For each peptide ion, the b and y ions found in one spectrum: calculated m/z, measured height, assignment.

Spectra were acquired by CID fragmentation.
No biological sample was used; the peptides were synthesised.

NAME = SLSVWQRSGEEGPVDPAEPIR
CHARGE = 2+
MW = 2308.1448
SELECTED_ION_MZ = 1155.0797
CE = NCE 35
mz,RA,label
1627.7711,999,b15
682.3882,859,y6
683.3359,200,y13++
1259.6014,90,b11
1050.5579,70,y10
385.2558,50,y3
1130.5588,30,b10
1924.9036,30,b18
1179.6005,20,y11
1452.6965,10,y14
$$$$

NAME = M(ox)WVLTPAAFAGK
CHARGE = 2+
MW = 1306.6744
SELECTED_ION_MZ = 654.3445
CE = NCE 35
mz,RA,label
875.4985,999,y9
433.1904,599,b3
974.5670,470,y10
762.4145,410,y8
334.1220,330,b2
661.3668,250,y7
546.2745,170,b4
647.3221,50,b5
422.2398,40,y4
886.4492,30,b8
1033.5176,30,b9
1104.5547,30,b10
275.1714,20,y3
493.2769,20,y5
1160.6462,20,y11
$$$$

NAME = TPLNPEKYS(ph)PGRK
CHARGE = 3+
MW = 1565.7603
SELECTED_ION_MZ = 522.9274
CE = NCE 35
mz,RA,label
571.2737,999,y9++
457.2881,909,y4
199.1077,809,b2
684.8372,430,y11++
426.2347,400,b4
915.4448,350,y7
458.2260,300,y7++
628.2952,290,y10++
312.1918,270,b3
472.2478,240,b8++
229.1477,100,y4++
652.3301,90,b6
733.3636,90,y12++
624.2865,70,y5
780.4250,70,b7
555.7470,50,b9++
360.2354,40,y3
394.1786,40,y6++
710.8347,40,b12++
180.6213,30,y3++
303.2139,30,y2
787.3499,30,y6
390.7162,20,b7++
604.2734,20,b10++
632.7841,20,b11++
943.4883,10,b8
$$$$

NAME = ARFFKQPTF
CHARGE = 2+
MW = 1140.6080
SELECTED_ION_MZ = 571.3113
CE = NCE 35
mz,RA,label
778.4359,999,b6
364.1867,559,y3
650.3773,370,b5
488.7718,350,b8++
267.1339,150,y2
522.2823,150,b4
438.2480,90,b7++
492.2453,60,y4
914.4771,50,y7
228.1455,40,b2
457.7422,40,y7++
375.2139,30,b3
620.3402,30,y5
389.7216,20,b6++
767.4086,20,y6
976.5363,10,b8
$$$$

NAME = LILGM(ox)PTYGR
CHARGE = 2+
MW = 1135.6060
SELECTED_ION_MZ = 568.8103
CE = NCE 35
mz,RA,label
455.7262,999,y8++
910.4451,899,y8
593.3042,789,y5
797.3610,549,y7
544.3163,330,b5
227.1754,250,b2
740.3396,130,y6
340.2595,90,b3
512.2682,80,y9++
370.6734,60,y6++
395.2037,40,y3
905.4801,40,b8
232.1404,30,y2
397.2809,30,b4
399.1842,20,y7++
742.4167,20,b7
496.2514,10,y4
$$$$

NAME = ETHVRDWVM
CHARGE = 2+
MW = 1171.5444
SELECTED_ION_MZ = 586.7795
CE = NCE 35
mz,RA,label
512.2540,999,b8++
471.7343,340,y7++
462.7198,250,b7++
522.2582,90,y8++
924.4323,70,b7
1023.5007,60,b8
706.3341,50,y5
738.3529,50,b6
805.4025,50,y6
368.1565,40,b3
467.2249,40,b4
942.4614,40,y7
249.1267,30,y2
369.6801,30,b6++
623.3260,30,b5
231.0975,20,b2
550.2330,20,y4
435.2061,10,y3
$$$$

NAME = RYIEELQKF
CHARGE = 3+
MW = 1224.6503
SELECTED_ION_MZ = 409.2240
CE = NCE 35
mz,RA,label
166.0863,999,y1
402.7162,947,b6++
422.2398,655,y3
397.2082,534,y6++
530.7929,534,b8++
691.3409,448,b5
535.3239,344,y4
346.1741,310,b5++
433.2558,276,b3
281.6528,258,b4++
268.1656,241,y4++
562.2984,241,b4
664.3665,224,y5
294.1812,155,y2
332.6869,155,y5++
466.7455,121,b7++
211.6235,69,y3++
320.1717,69,b2
217.1315,52,b3++
932.4836,52,b7
453.7502,17,y7++
$$$$

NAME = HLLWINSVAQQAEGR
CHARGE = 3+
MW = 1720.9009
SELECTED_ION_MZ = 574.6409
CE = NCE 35
mz,RA,label
473.2411,999,y9++
759.3744,699,y7
517.7927,579,b9++
432.2201,559,y4
645.8513,490,b11++
745.8912,480,b13++
681.3699,460,b12++
482.2742,440,b8++
688.3373,380,y6
560.2787,290,y5
361.1830,260,y3
380.1908,190,y7++
963.5411,180,b8
232.1404,160,y2
864.4727,110,b7
663.3977,100,b5
550.3137,80,b4
777.4406,80,b6
1034.5781,70,b9
344.6723,60,y6++
429.7250,60,y8++
581.8220,60,b10++
774.4019,60,b14++
530.2625,50,y10++
945.4749,50,y9
858.4428,40,y8
389.2239,30,b6++
280.6430,20,y5++
332.2025,20,b5++
364.2343,20,b3
679.8442,20,y12++
1162.6367,20,b10
175.1190,10,y1
$$$$

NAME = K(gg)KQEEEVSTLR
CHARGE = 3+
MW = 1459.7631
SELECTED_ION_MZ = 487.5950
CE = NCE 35
mz,RA,label
476.2827,999,y4
443.7169,569,b6++
575.3511,310,y5
481.7431,250,y8++
379.1956,160,b5++
389.2507,150,y3
536.7671,150,b8++
704.3937,130,y6
288.2030,90,y2
886.4265,80,b6
757.3839,50,b5
371.2401,40,b2
609.8199,40,y10++
628.3413,40,b4
314.6743,30,b4++
352.7005,30,y6++
417.2218,30,y7++
499.2987,30,b3
175.1190,20,y1
493.2511,20,b7++
643.8329,20,b10++
833.4363,20,y7
238.6450,10,y4++
545.7724,10,y9++
587.2910,10,b9++
$$$$

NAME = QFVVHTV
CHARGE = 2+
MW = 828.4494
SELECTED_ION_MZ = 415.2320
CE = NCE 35
mz,RA,label
356.1928,999,y3
455.2613,749,y4
554.3297,470,y5
277.6685,390,y5++
219.1339,160,y2
276.1343,110,b2
375.2027,100,b3
611.3300,80,b5
712.3777,30,b6
306.1686,20,b5++
474.2711,20,b4
701.3981,20,y6
228.1343,10,y4++
351.2027,10,y6++
$$$$

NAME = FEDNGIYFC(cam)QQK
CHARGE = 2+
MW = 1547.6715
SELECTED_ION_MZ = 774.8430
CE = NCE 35
mz,RA,label
873.3923,999,y6
710.3290,360,y5
563.2606,320,y4
986.4764,170,y7
676.2937,160,b6
1043.4979,140,y8
1272.5677,110,y10
636.7875,80,y10++
392.1452,70,b3
1157.5408,70,y9
839.3570,60,b7
277.1183,50,b2
506.1881,40,b4
1146.4561,40,b9
493.7419,30,y7++
701.3088,30,y11++
1274.5146,30,b10
403.2299,20,y3
1402.5732,20,b11
275.1714,10,y2
579.2740,10,y9++
$$$$

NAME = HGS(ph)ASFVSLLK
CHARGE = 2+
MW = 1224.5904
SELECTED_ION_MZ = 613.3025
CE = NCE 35
mz,RA,label
864.5189,999,y8
460.3130,899,y4
195.0876,769,b2
793.4818,579,y7
766.2920,519,b7
1031.5173,500,y9
1079.4922,420,b10
1088.5387,390,y10
260.1969,380,y2
706.4498,350,y6
559.3813,330,y5
966.4081,320,b9
373.2809,180,y3
667.2236,180,b6
362.0860,160,b3
853.3240,150,b8
520.1552,130,b5
383.6496,70,b7++
427.1656,70,b8++
540.2497,60,b10++
433.1231,50,b4
483.7077,50,b9++
334.1154,20,b6++
432.7631,20,y8++
516.2623,20,y9++
$$$$

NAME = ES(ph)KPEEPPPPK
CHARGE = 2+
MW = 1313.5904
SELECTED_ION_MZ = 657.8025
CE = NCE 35
mz,RA,label
535.3239,999,y5
664.3665,440,y6
890.4618,390,y8
536.2233,260,b9++
509.7820,210,y9++
593.2812,120,y10++
584.7498,80,b10++
780.2811,80,b6
341.2183,70,y3
438.2711,40,y4
244.1656,30,y2
1071.4395,30,b9
425.1432,20,b3
439.1706,20,b7++
445.7346,20,y8++
1168.4922,20,b10
390.6442,10,b6++
397.2082,10,y7++
522.1960,10,b4
877.3339,10,b7
1018.5568,10,y9
$$$$